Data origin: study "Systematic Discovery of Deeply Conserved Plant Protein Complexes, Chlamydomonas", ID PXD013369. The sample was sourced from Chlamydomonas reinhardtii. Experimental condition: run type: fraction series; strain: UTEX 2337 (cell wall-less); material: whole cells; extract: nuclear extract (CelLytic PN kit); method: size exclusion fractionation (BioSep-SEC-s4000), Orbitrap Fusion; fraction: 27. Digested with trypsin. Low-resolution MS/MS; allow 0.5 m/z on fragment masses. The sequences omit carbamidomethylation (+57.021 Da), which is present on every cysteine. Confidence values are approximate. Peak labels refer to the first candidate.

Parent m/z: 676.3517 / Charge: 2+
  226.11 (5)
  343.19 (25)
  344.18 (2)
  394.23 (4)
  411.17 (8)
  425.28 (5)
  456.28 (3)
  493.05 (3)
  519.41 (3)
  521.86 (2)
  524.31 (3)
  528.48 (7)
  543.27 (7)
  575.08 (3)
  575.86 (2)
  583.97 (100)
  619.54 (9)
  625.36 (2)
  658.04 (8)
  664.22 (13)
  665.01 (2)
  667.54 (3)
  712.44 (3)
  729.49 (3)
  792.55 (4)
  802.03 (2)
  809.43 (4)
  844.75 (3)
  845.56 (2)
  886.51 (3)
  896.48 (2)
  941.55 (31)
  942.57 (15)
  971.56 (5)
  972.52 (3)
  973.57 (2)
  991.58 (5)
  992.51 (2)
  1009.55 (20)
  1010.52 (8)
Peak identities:
343.19  y3
456.28  y4
543.27  y5
729.49  y7
941.55  y9
583.97  y11^2
619.54  y12^2
411.17  b5
809.43  b9
896.48  b10
1009.55  b11
625.36  y6-NH3
712.44  y7-NH3
394.23  b5-NH3
991.58  b11-H2O
667.54  parent-H2O^2
942.57  y9 iso1
1010.52  b11 iso1
ID: GGAPQPDSVSIPAR
Probability correct: 0.99
Calculated mass: 1350.6892 Da
Intensity explained: 75%
Bonds covered: 7 of 13
Protein's organism: Chlamydomonas reinhardtii
Precursor neutral mass: 1350.689 Da
Stretches of unproven order: P4-Q5, P6-D7, S8-V9, P12-R14